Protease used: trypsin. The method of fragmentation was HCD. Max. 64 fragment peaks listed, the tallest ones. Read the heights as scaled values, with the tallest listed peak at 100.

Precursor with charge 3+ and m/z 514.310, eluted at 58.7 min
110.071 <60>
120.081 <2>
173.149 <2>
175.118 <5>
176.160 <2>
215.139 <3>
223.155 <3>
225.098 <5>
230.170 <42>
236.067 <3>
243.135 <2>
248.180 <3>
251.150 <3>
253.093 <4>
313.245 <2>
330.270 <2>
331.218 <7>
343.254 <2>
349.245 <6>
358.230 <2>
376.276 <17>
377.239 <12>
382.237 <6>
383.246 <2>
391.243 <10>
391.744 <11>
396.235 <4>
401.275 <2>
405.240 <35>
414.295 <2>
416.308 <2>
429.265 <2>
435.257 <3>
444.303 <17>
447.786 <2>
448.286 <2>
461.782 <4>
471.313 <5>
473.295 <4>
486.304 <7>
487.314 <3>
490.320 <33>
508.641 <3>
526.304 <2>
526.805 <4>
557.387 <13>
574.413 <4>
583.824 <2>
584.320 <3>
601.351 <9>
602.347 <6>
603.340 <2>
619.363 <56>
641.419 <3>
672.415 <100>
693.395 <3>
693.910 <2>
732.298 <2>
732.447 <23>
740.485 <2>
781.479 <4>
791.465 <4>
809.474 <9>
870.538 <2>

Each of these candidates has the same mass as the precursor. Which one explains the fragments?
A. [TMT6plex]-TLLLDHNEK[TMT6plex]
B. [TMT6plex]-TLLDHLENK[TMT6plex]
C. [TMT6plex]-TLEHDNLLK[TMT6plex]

Choice B ([TMT6plex]-TLLDHLENK[TMT6plex]). Matched b and y fragment ions: 6 for A, 13 for B and 3 for C.

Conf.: 0.99
Annotation:
b4 672.415
imm H 110.071
y3 619.363
whole tag 230.170
b5^2 405.240
y2 490.320
y4 732.447
y1 376.276
b2 444.303
b3 557.387
b5 809.474
y3-H2O 601.351
b1 331.218
DH-CO internal 225.098
b6^2 461.782
DH internal 253.093
a5 781.479
y2-NH3 473.295
b5-H2O 791.465
b5-H2O^2 396.235
HL internal 251.150
LE-CO internal 215.139
y5^2 435.257
HL-CO internal 223.155
a2 416.308
b7^2 526.304
LE internal 243.135